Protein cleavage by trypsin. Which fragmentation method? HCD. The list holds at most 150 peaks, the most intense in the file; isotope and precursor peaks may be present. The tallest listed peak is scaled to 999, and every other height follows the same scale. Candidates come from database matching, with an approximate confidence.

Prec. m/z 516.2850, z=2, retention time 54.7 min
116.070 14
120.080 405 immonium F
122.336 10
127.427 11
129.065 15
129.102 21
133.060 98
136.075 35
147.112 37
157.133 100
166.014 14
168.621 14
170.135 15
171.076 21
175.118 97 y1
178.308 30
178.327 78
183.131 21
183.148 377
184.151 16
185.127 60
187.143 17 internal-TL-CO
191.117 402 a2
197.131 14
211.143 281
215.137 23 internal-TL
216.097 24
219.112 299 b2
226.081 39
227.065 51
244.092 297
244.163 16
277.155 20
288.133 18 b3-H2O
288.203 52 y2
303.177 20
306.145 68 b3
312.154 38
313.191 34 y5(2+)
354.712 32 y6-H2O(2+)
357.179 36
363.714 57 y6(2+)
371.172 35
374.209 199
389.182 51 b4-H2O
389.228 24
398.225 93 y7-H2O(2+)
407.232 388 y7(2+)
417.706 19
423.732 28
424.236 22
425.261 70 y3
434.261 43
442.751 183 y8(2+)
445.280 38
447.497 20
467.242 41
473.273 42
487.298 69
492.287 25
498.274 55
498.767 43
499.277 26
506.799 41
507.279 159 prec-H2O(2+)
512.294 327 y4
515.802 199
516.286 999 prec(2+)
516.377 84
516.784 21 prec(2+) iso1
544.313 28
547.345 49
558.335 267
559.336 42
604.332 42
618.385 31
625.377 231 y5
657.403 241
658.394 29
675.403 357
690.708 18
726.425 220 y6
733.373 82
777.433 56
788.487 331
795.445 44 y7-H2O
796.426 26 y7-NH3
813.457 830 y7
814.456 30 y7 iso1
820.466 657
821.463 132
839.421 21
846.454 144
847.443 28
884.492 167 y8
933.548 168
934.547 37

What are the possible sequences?
FASTLSHLR [confident, 99%]

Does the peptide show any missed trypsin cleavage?
Zero missed sites.

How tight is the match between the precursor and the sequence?
Calculation gives m/z 516.2853, hence an error of -0.5 ppm.

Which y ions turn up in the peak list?
y1, y2, y3, y4, y5, y6, y7 and y8.